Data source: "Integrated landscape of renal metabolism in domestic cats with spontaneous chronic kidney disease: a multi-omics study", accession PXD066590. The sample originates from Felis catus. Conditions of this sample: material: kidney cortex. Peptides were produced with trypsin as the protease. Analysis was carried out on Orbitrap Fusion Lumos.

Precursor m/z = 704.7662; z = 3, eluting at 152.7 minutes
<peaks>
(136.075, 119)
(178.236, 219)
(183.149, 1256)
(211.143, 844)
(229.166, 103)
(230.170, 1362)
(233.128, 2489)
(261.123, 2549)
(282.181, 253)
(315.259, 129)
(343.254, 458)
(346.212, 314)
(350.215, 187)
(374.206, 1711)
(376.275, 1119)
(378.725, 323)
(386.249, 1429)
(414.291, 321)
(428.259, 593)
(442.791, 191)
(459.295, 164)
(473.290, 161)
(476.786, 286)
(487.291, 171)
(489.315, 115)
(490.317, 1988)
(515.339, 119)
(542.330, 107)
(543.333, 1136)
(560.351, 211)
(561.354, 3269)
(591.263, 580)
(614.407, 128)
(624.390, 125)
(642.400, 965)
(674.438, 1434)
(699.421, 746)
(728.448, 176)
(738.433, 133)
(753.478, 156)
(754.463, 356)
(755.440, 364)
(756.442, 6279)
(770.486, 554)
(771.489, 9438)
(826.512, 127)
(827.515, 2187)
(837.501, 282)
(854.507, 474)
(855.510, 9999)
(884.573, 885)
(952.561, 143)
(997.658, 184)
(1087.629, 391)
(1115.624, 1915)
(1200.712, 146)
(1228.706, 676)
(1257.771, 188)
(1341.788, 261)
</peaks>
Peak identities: 855.510: b7; 771.489: y5; 756.442: b6; 561.354: y3; 261.123: int. PY; 233.128: int. PY-CO; 827.515: a7; 490.317: y2; 1115.624: b9; 374.206: int. PYL; 674.438: y4; 386.249: y5++; 230.170: whole tag; 183.149: int. LP-CO; 543.333: b3; 376.275: y1; 642.400: b4; 884.573: y6; 211.143: int. LP; 699.421: b5; 1228.706: b10; 343.254: b1; 1087.629: a9; 754.463: y5-NH3; 414.291: b2; 837.501: b7-H2O; 1341.788: b11; 282.181: int. PLA; 442.791: y6++; 1257.771: y9; 997.658: y7; 728.448: a6; 487.291: int. PYLL; 473.290: y2-NH3; 1200.712: a10; 952.561: b8; 738.433: b6-H2O; 315.259: a1; 614.407: a4; 624.390: b4-H2O; 136.075: Imm-Y; 515.339: a3
Best match: [TMT6plex]-IAEVGGVPYLLPLANK[TMT6plex] 0.99
Mods: a TMT 6/10/11-plex tag on the N-terminus and a TMT 6/10/11-plex tag on K16
Calculated monoisotopic mass: 2111.2760 Da
Error: +0.4 ppm
Species: Felis catus